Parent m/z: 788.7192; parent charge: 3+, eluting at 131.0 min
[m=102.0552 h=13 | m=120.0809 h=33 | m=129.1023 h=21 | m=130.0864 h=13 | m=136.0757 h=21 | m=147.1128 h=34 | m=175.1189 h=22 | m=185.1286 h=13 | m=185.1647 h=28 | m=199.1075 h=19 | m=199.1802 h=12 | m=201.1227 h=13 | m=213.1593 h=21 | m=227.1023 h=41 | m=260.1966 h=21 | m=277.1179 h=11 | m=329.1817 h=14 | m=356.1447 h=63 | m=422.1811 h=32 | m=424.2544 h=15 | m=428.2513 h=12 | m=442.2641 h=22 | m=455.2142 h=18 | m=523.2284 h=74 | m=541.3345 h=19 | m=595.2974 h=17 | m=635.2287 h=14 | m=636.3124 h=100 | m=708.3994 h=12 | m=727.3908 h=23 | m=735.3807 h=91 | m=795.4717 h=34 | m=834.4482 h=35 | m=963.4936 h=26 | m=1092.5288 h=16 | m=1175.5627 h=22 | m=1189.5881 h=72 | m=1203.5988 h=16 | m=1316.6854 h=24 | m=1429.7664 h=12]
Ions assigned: 175.1189: y1+, 422.1811: y3+, 523.2284: y4+, 636.3124: y5+, 735.3807: y6+, 834.4482: y7+, 963.4936: y8+, 1092.5288: y9+, 1189.5881: y10+, 595.2974: y10++, 213.1593: b2+, 442.2641: b5+, 541.3345: b6+, 727.3908: b8+, 1175.5627: b12+, 424.2544: b5-H2O+, 185.1647: a2+, 185.1286: int. IA, 199.1075: int. EP-CO, 227.1023: int. EP, 277.1179: int. FE, 329.1817: int. ASAV, 356.1447: int. EPE, 455.2142: int. PEEV, 102.0552: immonium E, 120.0809: immonium F
Likeliest peptide: VIASAVAN[Deamidated]GDFEPEEVVITSC[Carbamidomethyl]R
How sure: strong
Calculated mass: 2363.1315 Da | Backbone bonds with an ion: 13 of 21 | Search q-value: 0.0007 | Precursor neutral mass: 2363.136 Da

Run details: Sample conditions: organism: microbial mat metagenome (Epsilon- and Gammaproteobacteria); material: filamentous microbial biofilm; setting: shallow-water marine gas vent, about 3 m depth; extract: total protein, Laemmli buffer and urea, in-gel trypsin digest; method: label-free nanoLC-MS/MS, C18, Q Exactive HF, data-dependent acquisition. Proteins were cut into peptides with trypsin.